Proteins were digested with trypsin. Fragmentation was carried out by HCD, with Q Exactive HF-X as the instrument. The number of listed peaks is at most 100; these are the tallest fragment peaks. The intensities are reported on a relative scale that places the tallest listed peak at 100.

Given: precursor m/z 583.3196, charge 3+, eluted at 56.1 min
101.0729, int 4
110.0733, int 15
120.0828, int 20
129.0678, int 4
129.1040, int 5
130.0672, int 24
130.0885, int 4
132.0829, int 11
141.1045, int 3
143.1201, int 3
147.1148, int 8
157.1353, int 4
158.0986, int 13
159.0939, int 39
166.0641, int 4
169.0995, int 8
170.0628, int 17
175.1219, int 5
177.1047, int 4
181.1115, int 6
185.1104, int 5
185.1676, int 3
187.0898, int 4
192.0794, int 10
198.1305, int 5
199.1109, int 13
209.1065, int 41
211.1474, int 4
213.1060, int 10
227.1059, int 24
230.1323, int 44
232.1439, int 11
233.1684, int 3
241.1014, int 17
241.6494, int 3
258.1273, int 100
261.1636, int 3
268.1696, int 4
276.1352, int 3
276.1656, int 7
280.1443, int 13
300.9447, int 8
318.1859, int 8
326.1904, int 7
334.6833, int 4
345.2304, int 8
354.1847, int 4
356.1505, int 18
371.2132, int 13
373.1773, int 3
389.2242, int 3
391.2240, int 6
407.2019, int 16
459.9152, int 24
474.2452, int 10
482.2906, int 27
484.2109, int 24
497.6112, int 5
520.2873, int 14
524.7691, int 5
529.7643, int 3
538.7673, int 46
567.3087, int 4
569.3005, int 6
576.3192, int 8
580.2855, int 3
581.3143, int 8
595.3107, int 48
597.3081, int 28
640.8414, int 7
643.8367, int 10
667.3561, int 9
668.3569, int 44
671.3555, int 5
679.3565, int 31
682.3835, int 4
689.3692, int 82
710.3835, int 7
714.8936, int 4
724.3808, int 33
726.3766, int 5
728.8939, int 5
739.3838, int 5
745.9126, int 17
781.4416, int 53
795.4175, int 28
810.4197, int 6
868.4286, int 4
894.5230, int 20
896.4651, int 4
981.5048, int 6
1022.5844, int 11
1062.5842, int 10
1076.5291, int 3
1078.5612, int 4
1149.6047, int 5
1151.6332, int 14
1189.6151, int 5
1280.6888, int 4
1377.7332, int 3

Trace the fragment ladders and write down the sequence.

The 3+ precursor ion, m/z 583.3196, has neutral mass 1746.937 Da.

The y series goes from the C-terminus, and its starting value is water plus a proton (19.018):
y1 175.1219: +156.1041 = R
y2 232.1439: +57.0220 = G
y3 345.2304: +113.0865 = L/I
y4 482.2906: +137.0602 = H
y? 668.3569: +186.0663 = a mass that would fit W, or A + D, or E + G
y? 781.4416: +113.0847 = L/I
y? 894.5230: +113.0814 = L/I
y? 1022.5844: +128.0614 = Q
y? 1151.6332: +129.0488 = E
y? 1280.6888: +129.0556 = E
y? 1377.7332: +97.0444 = P
Step from the final y ion to the whole peptide (MH+): 370.21 = a gap, left open

b ions: N-terminus first, starting mass one proton (1.007):
b2 258.1273: +257.1200 = a mass that would fit A + W, or E + K, or E + Q
b3 371.2132: +113.0859 = L/I
b5 597.3081: +226.0949 = a mass that would fit E + P

From these steps alone: {257.1200}LPEEQLL{186.0663}HLGR. L = Leu or Ile.

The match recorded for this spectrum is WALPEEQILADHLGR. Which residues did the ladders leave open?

WA accounts for the 257.1200 gap (calc. 257.116).
AD accounts for the 186.0663 gap (calc. 186.064).
Calculated mass 1746.905 Da; observed 1746.937 Da.

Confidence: almost certain, 99%
Ion assignments:
101.0729  Imm-Q
110.0733  Imm-H
159.0939  Imm-W
175.1219  y1
199.1109  internal PE-CO
211.1474  internal LP
227.1059  internal PE
230.1323  a2
232.1439  y2
241.6494  y4(2+)
258.1273  b2
334.6833  y6(2+)
345.2304  y3
356.1505  internal PEE
371.2132  b3
391.2240  y7(2+)
459.9152  y12(3+)
482.2906  y4
484.2109  internal PEEQ
497.6112  y13(3+)
567.3087  y10-H2O(2+)
576.3192  y10(2+)
580.2855  y5-NH3
597.3081  b5
640.8414  y11(2+)
668.3569  y6
689.3692  y12(2+)
710.3835  internal PEEQIL
745.9126  y13(2+)
781.4416  y7
894.5230  y8
1022.5844  y9
1062.5842  b9-H2O
1151.6332  y10
1280.6888  y11
1377.7332  y12